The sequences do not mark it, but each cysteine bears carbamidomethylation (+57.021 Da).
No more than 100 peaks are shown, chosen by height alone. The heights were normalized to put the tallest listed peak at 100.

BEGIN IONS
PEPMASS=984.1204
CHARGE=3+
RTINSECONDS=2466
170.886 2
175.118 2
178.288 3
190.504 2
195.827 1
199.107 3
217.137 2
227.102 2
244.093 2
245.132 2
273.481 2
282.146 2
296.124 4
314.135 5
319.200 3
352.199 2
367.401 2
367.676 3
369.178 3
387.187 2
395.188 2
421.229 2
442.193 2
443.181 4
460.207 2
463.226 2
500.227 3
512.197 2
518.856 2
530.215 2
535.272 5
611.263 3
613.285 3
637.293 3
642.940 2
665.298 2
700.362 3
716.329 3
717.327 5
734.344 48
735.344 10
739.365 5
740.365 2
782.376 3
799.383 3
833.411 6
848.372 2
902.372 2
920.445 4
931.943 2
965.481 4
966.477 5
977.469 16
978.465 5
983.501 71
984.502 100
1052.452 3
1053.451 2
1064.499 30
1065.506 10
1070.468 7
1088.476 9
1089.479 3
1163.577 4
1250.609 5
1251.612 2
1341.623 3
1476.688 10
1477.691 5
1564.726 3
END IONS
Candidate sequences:
* EDKSPSEESVPTTSPESVSGSVPSSGSSGR - 0.99
Formula: C118H192N34O54 | Matched intensity: 46% | Bond coverage: 15 of 29 | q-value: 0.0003 | Protein: UV excision repair protein RAD23 (RAD23A, A0A6J2CG80) | Residues: 120-149 | Residues whose order the peaks leave open: E1-S4, P5-E8, S9-V10, P11-T13, P15-E16, G26-G29
Fragment annotation: y1 at 175.118, internal PT at 199.107, internal PE at 227.102, b6-NH3^2 at 314.135, y8^2 at 367.676, internal PTTS at 387.187, b4-H2O at 442.193, b4-NH3 at 443.181, b4 at 460.207, y5 at 463.226, internal PTTSPE at 613.285, y7 at 637.293, y8-H2O at 716.329, y8-NH3 at 717.327, y8 at 734.344, y8 13C at 735.344, y17^2 at 782.376, y9 at 833.411, b8 at 902.372, y10 at 920.445, y20^2 at 931.943, y11 at 977.469, y11 13C at 978.465, y12 at 1064.499, y12 13C at 1065.506, b10-H2O at 1070.468, b10 at 1088.476, b10 13C at 1089.479, y13 at 1163.577, y14 at 1250.609, y14 13C at 1251.612, y16 at 1476.688, y16 13C at 1477.691

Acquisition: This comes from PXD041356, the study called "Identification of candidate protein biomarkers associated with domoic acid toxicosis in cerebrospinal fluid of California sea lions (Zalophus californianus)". The material is from Zalophus californianus. Conditions of this sample: material: cerebrospinal fluid; setting: stranded animals in rehabilitation, collected post-mortem. Proteolysis was carried out with trypsin. Mass spectrometer: Orbitrap Fusion Lumos.